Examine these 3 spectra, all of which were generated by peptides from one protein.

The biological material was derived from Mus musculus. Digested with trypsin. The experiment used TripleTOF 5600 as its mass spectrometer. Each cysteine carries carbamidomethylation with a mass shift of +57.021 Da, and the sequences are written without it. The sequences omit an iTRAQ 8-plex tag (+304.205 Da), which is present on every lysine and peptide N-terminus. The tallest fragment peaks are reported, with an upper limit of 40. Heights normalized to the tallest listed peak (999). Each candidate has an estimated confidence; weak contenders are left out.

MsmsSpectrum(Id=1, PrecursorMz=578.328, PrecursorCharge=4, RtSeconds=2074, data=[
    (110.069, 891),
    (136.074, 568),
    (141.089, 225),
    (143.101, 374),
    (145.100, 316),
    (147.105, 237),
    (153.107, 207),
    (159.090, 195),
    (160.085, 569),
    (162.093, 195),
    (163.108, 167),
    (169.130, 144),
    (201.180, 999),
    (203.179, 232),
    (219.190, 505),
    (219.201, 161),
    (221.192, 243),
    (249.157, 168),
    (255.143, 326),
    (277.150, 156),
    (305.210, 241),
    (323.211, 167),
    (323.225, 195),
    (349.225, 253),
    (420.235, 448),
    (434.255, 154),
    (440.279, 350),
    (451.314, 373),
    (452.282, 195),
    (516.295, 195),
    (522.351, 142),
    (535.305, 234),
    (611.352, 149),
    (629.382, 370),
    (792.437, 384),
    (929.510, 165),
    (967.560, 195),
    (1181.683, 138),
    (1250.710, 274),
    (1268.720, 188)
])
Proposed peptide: DKDTLSIHYLMLPR
Estimated confidence: 99%
Explained peaks: immonium H at 110.07; immonium Y at 136.07; b1 at 420.24; y6 at 792.44; y5 at 629.38; y2-NH3 at 255.14; b6-H2O at 1250.71; whole tag at 305.21; y4 at 516.30; b3 at 967.56; b6 at 1268.72; y7 at 929.51; b5 at 1181.68

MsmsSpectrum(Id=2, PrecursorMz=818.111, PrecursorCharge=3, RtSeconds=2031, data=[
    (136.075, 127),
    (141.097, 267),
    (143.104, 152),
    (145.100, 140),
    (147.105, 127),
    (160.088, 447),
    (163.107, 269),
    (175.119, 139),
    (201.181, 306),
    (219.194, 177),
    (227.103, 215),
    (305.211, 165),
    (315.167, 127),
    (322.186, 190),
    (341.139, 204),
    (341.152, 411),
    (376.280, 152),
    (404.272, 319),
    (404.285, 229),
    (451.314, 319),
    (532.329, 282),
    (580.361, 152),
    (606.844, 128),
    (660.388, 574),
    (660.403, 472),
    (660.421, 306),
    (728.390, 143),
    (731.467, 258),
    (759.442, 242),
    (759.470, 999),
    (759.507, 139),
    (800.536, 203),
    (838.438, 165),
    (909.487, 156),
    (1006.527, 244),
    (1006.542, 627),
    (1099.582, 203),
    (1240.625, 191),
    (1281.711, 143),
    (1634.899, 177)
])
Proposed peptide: VQQVPENISFPAEEEK
Estimated confidence: 99%
Explained peaks: b4 at 759.47; y6 at 1006.54; b3 at 660.40; y1 at 451.31; b1 at 404.29; y8 at 1240.63; y4 at 838.44; y5 at 909.49; a1 at 376.28; y2 at 580.36; b9-H2O at 1281.71; int. NIS at 315.17

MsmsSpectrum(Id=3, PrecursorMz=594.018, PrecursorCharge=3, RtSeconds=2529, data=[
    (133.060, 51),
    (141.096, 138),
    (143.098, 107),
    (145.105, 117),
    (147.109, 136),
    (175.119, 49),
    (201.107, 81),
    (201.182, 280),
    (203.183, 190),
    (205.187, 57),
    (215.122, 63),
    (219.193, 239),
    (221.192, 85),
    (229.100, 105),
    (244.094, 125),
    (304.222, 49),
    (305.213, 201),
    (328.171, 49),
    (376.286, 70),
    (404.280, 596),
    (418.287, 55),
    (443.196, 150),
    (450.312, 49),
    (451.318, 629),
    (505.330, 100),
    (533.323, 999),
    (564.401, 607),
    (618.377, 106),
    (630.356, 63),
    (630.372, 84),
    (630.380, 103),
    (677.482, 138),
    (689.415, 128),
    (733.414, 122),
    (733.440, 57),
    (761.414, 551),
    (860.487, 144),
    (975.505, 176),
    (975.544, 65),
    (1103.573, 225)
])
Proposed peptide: VEPMVDQLLK
Estimated confidence: 99%
Explained peaks: b2 at 533.32; y1 at 451.32; y2 at 564.40; b1 at 404.28; b4 at 761.41; b7 at 1103.57; whole tag at 305.21; b6 at 975.51; int. PMVD at 443.20; b5 at 860.49; y3 at 677.48; int. DQ at 244.09; int. PM at 229.10; b3 at 630.38; a2 at 505.33; int. PM-CO at 201.11; a1 at 376.29; int. PMV at 328.17

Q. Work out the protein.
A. Isoleucine--tRNA ligase, cytoplasmic (Iars1, Q8BU30).

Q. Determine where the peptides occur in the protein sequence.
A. VQQVPENISFPAEEEK (2-17), VEPMVDQLLK (419-428), DKDTLSIHYLMLPR (795-808).

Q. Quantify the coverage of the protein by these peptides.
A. Covered: 40 of 1262 residues = 3%.